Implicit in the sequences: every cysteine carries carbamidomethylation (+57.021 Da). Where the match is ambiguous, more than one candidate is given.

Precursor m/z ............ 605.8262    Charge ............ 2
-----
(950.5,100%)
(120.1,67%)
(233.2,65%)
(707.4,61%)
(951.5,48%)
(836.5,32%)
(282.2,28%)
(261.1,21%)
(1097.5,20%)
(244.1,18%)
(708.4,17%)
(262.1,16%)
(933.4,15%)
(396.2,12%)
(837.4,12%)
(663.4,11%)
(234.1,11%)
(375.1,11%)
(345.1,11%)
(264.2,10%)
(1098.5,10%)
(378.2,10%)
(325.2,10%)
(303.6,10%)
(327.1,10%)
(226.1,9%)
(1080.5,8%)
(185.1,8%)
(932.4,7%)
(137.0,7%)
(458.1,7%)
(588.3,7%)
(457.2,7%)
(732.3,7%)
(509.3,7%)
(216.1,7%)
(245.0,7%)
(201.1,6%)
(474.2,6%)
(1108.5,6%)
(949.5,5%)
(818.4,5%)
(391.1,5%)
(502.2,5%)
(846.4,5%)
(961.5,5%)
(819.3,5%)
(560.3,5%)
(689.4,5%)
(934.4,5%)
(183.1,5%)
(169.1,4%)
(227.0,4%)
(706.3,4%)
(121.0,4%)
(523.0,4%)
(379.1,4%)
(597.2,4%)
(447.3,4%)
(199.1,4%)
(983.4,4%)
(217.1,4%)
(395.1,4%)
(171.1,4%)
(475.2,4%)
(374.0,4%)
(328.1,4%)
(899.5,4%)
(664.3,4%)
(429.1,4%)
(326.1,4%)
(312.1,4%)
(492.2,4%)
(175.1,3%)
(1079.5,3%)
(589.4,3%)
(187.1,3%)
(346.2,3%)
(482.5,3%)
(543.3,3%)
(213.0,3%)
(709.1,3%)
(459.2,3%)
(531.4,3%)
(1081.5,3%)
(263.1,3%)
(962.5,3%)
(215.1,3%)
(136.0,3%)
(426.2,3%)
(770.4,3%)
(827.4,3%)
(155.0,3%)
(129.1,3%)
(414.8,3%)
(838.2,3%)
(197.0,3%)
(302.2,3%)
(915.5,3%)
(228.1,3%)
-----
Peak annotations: y(8) (950.5); imm F (120.1); a(2) (233.2); y(6) (707.4); y(8) isotope (951.5); y(7) (836.5); y(2) (282.2); b(2) (261.1); y(9) (1097.5); b(2)-17 (244.1); y(6) isotope (708.4); y(8)-17 (933.4); y(3) (396.2); y(7) isotope (837.4); b(3) (375.1); y(6)-18^2+ (345.1); y(2)-18 (264.2); y(9) isotope (1098.5); y(3)-18 (378.2); y(5)^2+ (303.6); y(9)-17 (1080.5); y(1) (185.1); y(8)-18 (932.4); y(4) (509.3); y(7)-18 (818.4); y(6)-18 (689.4); y(8)-17 isotope (934.4); y(9)-18 (1079.5); y(9)-17 isotope (1081.5)
Shortlist: {"IFNETPINPR(+10)": "99%"}
Mods: a heavy SILAC label on R10
Formula: C48[13C]6H85N11[15N]4O16
Theoretical neutral mass: 1209.6381 Da
Backbone bonds with an ion: 9 of 9
Source protein: Coatomer subunit gamma-2 (COPG2, Q9UBF2)
Protein positions: 33-42
Protein's organism: Homo sapiens
Residues whose order the peaks leave open: none

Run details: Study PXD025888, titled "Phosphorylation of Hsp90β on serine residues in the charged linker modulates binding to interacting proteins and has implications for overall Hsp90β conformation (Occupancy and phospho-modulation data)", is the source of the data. Source organism: Homo sapiens. The peptides were measured on Orbitrap Fusion. The fragment scans are low resolution (about ±0.5 m/z).